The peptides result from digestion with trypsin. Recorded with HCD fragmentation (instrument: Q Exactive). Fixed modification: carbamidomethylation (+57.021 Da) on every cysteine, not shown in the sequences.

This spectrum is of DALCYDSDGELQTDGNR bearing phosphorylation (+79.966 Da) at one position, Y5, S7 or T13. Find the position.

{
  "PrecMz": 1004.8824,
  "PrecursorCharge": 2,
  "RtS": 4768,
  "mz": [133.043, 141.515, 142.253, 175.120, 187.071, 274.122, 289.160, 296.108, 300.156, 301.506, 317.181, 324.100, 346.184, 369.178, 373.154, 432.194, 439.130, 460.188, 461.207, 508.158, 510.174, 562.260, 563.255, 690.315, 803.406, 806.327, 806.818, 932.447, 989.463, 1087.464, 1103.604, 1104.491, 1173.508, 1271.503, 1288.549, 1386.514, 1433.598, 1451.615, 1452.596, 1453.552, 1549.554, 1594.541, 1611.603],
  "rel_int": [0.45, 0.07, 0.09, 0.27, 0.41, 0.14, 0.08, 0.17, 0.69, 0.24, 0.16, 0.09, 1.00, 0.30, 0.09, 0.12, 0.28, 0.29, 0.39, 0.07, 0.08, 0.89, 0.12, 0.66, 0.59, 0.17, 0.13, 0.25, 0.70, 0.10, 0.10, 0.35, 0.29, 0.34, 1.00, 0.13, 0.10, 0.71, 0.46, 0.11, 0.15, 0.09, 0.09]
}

It is S7, and not Y5, that fits y11 at 1271.503 and y12 at 1386.514. The observation of y5 at 562.260, y6 at 690.315 and y9 at 989.463 is consistent with S7 and inconsistent with T13. The peptide is DALCYDS(ph)DGELQTDGNR, with the modification on S7.

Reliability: firm
Assigned peaks: y1 +R at 175.120, y2 +N at 289.160, y3 +G at 346.184, y4 +D at 461.207, y5 +T at 562.260, y6 +Q at 690.315, y7 +L at 803.406, y8 +E at 932.447, y9 +G at 989.463, y10 +D at 1104.491, y11 +S(ph) at 1271.503, y12 +D at 1386.514, y13 +Y at 1549.554, b2 +DA at 187.071, b3 +L at 300.156, b4 +C at 460.188, y10-NH3 at 1087.464, y11-H3PO4 at 1173.508, y12-H3PO4 at 1288.549, y13-H3PO4 at 1451.615, y14-H3PO4 at 1611.603, y14-H3PO4++ at 806.327, a4 at 432.194, int(LC) at 274.122, int(CY-CO) at 296.108, int(CY) at 324.100, int(CYD) at 439.130, immonium C(cam) at 133.043